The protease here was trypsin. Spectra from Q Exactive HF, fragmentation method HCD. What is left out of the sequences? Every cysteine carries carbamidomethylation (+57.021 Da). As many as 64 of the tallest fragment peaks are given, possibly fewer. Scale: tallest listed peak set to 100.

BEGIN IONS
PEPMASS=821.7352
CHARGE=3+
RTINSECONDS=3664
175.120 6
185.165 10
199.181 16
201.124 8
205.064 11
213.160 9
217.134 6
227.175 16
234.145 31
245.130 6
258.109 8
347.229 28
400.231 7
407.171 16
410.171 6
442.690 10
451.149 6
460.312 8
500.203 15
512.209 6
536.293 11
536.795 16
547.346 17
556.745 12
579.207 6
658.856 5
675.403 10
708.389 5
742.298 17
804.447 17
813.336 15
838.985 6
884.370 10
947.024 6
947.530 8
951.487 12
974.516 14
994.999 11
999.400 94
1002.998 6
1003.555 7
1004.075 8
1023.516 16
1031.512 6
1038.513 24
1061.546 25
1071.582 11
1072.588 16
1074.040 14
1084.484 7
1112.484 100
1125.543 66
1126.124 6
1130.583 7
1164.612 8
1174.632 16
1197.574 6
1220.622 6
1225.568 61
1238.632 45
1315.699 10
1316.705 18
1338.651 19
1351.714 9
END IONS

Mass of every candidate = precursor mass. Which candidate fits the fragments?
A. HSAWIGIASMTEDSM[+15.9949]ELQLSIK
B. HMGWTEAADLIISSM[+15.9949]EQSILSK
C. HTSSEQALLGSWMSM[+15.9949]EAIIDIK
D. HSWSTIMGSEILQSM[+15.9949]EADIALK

Result: B, HMGWTEAADLIISSM[+15.9949]EQSILSK.

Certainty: very high, 99%
Peak annotations:
y2 234.145
y3 347.229
y4 460.312
y5 547.346
y6 675.403
y7 804.447
y8 951.487
y9 1038.513
y10 1125.543
y11 1238.632
y12 1351.714
b4 512.209
b6 742.298
b7 813.336
b7++ 407.171
b8 884.370
b8++ 442.690
b9 999.400
b9++ 500.203
b10 1112.484
b10++ 556.745
b11 1225.568
b12 1338.651
y9-CH4SO 974.516
y10-CH4SO 1061.546
y11-CH4SO 1174.632
y11-H2O 1220.622
a10 1084.484
a11 1197.574
int. LI-CO 199.181
int. IS 201.124
int. LI 227.175
int. EQ 258.109
int. SSM[+15.9949]E 451.149